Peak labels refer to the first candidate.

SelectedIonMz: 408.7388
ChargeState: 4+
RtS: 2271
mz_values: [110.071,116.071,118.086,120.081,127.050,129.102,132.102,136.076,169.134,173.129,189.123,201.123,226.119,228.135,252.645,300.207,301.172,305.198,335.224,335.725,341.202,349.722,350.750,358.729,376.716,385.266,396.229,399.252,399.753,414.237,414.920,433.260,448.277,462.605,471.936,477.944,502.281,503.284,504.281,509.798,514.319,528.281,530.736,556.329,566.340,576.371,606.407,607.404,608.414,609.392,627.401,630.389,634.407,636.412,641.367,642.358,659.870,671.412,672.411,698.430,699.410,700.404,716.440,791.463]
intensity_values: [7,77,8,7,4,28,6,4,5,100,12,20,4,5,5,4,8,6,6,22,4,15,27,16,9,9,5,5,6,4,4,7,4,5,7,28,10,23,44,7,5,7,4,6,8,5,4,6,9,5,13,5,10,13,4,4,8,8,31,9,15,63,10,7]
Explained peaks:
y1 +I 132.10
y4 +KTS 448.28
y5 +K 576.37
y7 +SQ 791.46
y9(2+) +NL 509.80
y10(2+) +I 566.34
y11(2+) +K 630.39
y13(3+) +GD 477.94
b2 +SL 201.12
b13(3+) 471.94
a2 173.13
internal LGDK 414.24
Leading candidate: SLGDKINLSQKKTSI
Probability: 99%
Monoisotopic mass: 1630.9254 Da | Precursor mass error: +0.4 ppm | Share of listed intensity explained: 24% | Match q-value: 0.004 | Source protein: Coatomer subunit beta (COPB1, P53618) | Position in protein: 939-953 | Precursor neutral mass: 1630.926 Da

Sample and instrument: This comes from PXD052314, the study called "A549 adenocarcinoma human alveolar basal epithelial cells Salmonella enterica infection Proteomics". Species in the dataset: Escherichia coli and Homo sapiens. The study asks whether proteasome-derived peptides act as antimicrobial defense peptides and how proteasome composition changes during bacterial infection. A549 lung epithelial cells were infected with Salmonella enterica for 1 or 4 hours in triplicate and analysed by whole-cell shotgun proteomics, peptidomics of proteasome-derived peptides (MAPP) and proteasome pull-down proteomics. Experimental condition: strain: A549; material: cells. Measurement was carried out with no protease digestion. These are HCD spectra acquired on Orbitrap Exploris 480.